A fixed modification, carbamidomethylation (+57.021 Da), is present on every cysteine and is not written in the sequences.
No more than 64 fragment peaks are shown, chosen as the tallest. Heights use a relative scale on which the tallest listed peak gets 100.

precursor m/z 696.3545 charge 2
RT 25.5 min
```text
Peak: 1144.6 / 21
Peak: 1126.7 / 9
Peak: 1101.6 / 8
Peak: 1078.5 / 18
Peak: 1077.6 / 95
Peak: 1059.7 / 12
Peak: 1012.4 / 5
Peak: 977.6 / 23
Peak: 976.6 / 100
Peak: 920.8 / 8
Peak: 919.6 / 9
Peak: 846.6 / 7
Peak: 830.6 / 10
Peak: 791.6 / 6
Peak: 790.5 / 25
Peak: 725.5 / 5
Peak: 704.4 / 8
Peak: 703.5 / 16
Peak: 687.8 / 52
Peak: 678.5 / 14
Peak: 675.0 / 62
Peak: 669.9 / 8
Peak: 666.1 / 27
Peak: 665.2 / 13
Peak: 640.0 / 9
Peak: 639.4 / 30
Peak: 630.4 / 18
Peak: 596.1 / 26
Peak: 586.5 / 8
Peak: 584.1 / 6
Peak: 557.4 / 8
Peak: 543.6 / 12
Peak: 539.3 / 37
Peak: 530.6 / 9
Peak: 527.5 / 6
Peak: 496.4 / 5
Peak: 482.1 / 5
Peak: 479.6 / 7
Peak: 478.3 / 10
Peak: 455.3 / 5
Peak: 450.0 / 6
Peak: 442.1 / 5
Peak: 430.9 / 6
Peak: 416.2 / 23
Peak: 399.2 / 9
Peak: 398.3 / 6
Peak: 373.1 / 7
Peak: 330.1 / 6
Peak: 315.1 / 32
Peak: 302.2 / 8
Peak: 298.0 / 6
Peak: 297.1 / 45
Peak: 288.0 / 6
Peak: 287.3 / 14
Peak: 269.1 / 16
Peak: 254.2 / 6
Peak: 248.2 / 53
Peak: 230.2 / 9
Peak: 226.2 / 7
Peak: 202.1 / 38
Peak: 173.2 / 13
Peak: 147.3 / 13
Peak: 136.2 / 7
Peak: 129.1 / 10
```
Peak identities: y1-H2O 129.1, y1 147.3, b2 202.1, y2-H2O 230.2, y2 248.2, a3 287.3, b3 315.1, b4-H2O 398.3, b4 416.2, b5-H2O 455.3, y4 478.3, y10-H2O^2+ 530.6, y10^2+ 539.3, y11^2+ 596.1, y12-H2O^2+ 630.4, y12^2+ 639.4, precursor-H2O^2+ 687.8, y6 703.5, y6 iso1 704.4, y7 790.5, y7 iso1 791.6, y8 919.6, y9 976.6, y9 iso1 977.6, y10 1077.6, y10 iso1 1078.5, b11-H2O 1126.7, b11 1144.6
Candidates, best first:
  [Carbamyl]-ASLTGESPKTETK (more likely than not)
Precursor neutral mass: 1390.694 Da

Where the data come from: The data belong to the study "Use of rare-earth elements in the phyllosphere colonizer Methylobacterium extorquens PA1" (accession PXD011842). Sample species: Methylorubrum extorquens PA1. Experimental condition: strain: PA1; material: bacterial cells. The proteins had been digested by trypsin. The mass spectrometer used was Orbitrap Fusion, with HCD as the fragmentation method. Fragment masses are of low resolution, good to about 0.5 m/z.